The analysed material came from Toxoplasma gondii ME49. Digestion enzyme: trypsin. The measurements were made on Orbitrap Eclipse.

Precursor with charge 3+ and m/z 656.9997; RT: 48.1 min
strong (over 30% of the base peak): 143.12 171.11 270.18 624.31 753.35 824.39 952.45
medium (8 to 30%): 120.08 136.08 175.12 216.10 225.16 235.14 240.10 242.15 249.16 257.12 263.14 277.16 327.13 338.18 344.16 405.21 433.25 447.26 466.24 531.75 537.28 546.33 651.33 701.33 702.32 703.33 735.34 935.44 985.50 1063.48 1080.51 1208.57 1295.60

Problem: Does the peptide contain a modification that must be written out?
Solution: The answer is no.

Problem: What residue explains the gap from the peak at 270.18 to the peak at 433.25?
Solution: It works out to 163.07, which fits tyrosine (Y) (residue mass 163.06).

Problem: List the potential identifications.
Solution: AVVYLQSQQQAESAQYR
Conf.: 99%
Other candidates: -

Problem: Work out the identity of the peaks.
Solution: immonium Y at 136.08, a2+ at 143.12, b2+ at 171.11, y1+ at 175.12, internal QS at 216.10, internal VY-CO at 235.14, internal LQ at 242.15, internal YL-CO at 249.16, internal QQ at 257.12, internal VY at 263.14, b3+ at 270.18, internal YL at 277.16, y2+ at 338.18, internal QSQ at 344.16, internal YLQ at 405.21, b4+ at 433.25, y3+ at 466.24, y9-H2O++ at 531.75, y4+ at 537.28, b5+ at 546.33, y5+ at 624.31, parent-NH3+++ at 651.33, y12-H2O++ at 703.33, y6-H2O+ at 735.34, y6+ at 753.35, y7+ at 824.39, y8+ at 952.45, y9-NH3+ at 1063.48, y9+ at 1080.51, y10+ at 1208.57, y11+ at 1295.60

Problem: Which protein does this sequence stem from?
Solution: C3H1-type domain-containing protein (TGME49_247450, A0A125YQ84), residues 597 to 613.

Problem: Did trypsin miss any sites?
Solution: Zero missed sites.

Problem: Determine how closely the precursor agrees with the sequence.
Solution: The calculated m/z is 656.9973, so the error is +3.6 ppm.